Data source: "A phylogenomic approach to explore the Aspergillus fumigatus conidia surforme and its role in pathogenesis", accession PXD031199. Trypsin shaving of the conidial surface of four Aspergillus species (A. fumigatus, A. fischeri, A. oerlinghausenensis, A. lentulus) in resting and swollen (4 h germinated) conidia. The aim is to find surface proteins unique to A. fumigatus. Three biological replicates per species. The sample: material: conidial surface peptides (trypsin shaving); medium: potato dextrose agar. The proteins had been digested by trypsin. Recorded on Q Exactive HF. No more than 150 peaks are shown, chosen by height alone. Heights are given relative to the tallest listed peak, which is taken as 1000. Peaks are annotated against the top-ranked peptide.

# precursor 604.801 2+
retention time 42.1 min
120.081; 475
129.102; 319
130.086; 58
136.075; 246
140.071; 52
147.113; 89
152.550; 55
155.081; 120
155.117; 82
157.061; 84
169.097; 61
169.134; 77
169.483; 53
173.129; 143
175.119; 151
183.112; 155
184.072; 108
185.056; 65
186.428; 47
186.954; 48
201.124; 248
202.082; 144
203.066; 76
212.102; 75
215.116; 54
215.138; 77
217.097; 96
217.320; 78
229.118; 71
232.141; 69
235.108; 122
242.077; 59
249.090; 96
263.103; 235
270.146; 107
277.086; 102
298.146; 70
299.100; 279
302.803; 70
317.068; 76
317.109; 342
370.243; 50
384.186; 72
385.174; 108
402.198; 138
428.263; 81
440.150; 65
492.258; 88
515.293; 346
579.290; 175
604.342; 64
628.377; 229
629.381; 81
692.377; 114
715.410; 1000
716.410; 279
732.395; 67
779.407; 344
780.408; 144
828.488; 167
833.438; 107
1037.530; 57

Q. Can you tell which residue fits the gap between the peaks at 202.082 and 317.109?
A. The residue matching the gap of 115.027 is aspartate (D), residue mass 115.027.

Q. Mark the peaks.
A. y1 +R 175.119; y2 +G 232.141; y4 +LM(ox) 492.258; y5 +S 579.290; y6 +L 692.377; y7 +S 779.407; b3 +GGS 202.082; b4 +D 317.109; y2-NH3 215.116; y4-CH4SO 428.263; y5-CH4SO 515.293; y6-CH4SO 628.377; y7-CH4SO 715.410; y8-CH4SO 828.488; b3-H2O 184.072; b4-H2O 299.100; y6-CH4SO isotope 629.381; y7-CH4SO isotope 716.410; y7 isotope 780.408

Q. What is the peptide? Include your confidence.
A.
1. GGSDISLSLM(ox)GR (0.99)

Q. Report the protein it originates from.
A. Uncharacterized protein (ALT_2292, A0AAN4T8J2, Aspergillus lentulus), residues 71 to 82.